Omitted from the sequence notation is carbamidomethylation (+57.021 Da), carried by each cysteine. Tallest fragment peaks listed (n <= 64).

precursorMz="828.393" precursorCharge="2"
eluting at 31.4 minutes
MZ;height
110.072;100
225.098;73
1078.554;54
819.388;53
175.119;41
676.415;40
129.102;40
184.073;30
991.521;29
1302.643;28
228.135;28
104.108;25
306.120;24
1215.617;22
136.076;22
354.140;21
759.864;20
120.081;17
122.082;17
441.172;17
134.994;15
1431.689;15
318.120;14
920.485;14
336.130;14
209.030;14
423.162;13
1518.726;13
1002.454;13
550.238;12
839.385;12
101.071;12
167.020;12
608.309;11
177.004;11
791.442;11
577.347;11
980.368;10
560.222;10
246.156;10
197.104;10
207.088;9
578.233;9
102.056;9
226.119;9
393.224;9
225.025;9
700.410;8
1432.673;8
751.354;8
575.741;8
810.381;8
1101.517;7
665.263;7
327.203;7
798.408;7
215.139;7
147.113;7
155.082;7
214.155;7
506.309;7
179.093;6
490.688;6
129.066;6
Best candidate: HSESHSAEDVALFAR
Assignment confidence: 99%
Theoretical neutral mass: 1654.7699 Da; Stretches of unproven order: none
Ions assigned: 102.056 immonium E, 110.072 immonium H, 120.081 immonium F, 175.119 y1, 197.104 a2, 207.088 b2-H2O, 225.098 b2, 246.156 y2, 336.130 b3-H2O, 354.140 b3, 393.224 y3, 423.162 b4-H2O, 441.172 b4, 490.688 b9²⁺, 506.309 y4, 550.238 a5, 560.222 b5-H2O, 575.741 b11²⁺, 577.347 y5, 578.233 b5, 608.309 y11²⁺, 665.263 b6, 676.415 y6, 751.354 y14-NH3²⁺, 759.864 y14²⁺, 791.442 y7, 819.388 precursor-H2O²⁺, 920.485 y8, 980.368 b9, 991.521 y9, 1078.554 y10, 1215.617 y11, 1302.643 y12, 1431.689 y13, 1518.726 y14

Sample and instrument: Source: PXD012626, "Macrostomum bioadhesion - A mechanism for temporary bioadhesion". Source species: Macrostomum lignano. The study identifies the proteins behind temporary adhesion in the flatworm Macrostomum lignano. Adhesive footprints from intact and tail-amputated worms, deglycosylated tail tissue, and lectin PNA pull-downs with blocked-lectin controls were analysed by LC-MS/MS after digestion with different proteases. Conditions of this sample: strain: DV1. The proteins were cleaved with trypsin. The fragmentation method was HCD, and the measurements were made on Q Exactive.